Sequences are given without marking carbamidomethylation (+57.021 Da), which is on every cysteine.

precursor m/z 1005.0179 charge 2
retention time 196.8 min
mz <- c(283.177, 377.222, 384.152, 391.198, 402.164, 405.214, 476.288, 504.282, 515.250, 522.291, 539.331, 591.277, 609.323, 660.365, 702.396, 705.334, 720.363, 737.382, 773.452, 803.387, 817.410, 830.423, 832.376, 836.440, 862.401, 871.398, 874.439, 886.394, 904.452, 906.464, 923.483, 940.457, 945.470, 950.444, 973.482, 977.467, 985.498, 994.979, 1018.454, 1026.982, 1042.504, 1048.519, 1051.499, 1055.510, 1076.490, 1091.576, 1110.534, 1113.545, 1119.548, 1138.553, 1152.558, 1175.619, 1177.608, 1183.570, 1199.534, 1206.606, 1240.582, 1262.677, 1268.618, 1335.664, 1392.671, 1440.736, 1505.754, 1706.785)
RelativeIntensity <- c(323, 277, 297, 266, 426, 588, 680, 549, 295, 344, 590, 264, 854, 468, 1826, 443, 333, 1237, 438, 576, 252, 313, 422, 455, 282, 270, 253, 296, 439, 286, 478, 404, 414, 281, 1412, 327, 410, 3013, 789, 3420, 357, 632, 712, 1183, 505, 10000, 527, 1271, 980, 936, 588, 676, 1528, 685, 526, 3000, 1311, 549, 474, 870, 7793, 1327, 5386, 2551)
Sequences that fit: {"VLAGYLGEDPASVQSFIDK": "99%"}
PTMs: none; Formula: C91H141N21O30; Theoretical neutral mass: 2008.0153 Da; Matched intensity: 46%; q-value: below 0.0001; Observed mass: 2008.021 Da
Peak annotations:
- y10, 1091.576
- y13, 1392.671
- y14, 1505.754
- y11, 1206.606
- y6, 737.382
- y5, 609.323
- a5, 476.288
- internal-LAGY, 405.214
- b5, 504.282
- y8, 923.483
- y7, 836.440
- y4, 522.291
- y6-NH3, 720.363
- y8-NH3, 906.464
- internal-GYLG, 391.198
Looks chimeric with: SGDAAIVDMVPGKPM(+15.99)CVESFSDYPPLGR, 3+, precursor 1004.47. Ions: b5 402.164, b6 515.250, y5 539.331, y6 702.396, y8 904.452, y10 1138.553

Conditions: Species in the dataset: Homo sapiens and Toxoplasma gondii RH. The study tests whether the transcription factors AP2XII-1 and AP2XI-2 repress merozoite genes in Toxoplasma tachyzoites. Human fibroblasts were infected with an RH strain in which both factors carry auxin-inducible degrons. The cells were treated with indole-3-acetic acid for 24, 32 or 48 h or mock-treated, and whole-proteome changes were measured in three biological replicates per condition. Sample conditions: strain: RH AP2XII-1 mAID / AP2XI-2 mAID; material: infected human foreskin fibroblast cells; genotype: AP2XII-1 and AP2XI-2 conditional double knockdown (auxin-inducible degron); treatment: indole-3-acetic acid (AP2 depletion); time: 48 h; medium: DMEM with 10% fetal bovine serum. Enzymatic digestion was performed using trypsin. Tandem mass spectra were obtained on Q Exactive HF.